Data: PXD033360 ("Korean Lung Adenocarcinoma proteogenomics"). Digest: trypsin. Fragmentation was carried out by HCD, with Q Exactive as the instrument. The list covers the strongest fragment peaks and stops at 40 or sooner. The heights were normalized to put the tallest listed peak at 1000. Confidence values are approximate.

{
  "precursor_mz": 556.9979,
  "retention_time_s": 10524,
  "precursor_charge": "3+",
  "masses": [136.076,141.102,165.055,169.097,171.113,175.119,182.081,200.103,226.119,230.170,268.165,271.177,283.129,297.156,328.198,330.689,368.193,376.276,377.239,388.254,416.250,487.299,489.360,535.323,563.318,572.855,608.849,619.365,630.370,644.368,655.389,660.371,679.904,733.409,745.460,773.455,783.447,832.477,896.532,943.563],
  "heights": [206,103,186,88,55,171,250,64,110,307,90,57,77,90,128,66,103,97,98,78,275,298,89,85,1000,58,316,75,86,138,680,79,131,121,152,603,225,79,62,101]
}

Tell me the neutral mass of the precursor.
1667.972 Da = 3 × (m/z − 1.00728).

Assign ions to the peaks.
y(1) at 175.119 | y(5) at 487.299 | y(7) at 655.389 | y(7)²⁺ at 328.198 | y(9) at 783.447 | y(10) at 896.532 | b(1) at 416.250 | b(2) at 563.318 | b(3) at 660.371 | b(4) at 773.455 | b(6) at 943.563 | y(2)-NH3 at 271.177 | a(1) at 388.254 | a(2) at 535.323 | a(4) at 745.460 | internal AP-CO at 141.102 | internal AP at 169.097 | internal LG at 171.113 | internal AGA at 200.103 | internal GAP at 226.119 | internal GAPA at 297.156 | internal PAGAA at 368.193 | tag ion at 230.170

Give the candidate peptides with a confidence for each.
* [TMT6plex]-WFPLLGAPAGAALR, probability 0.99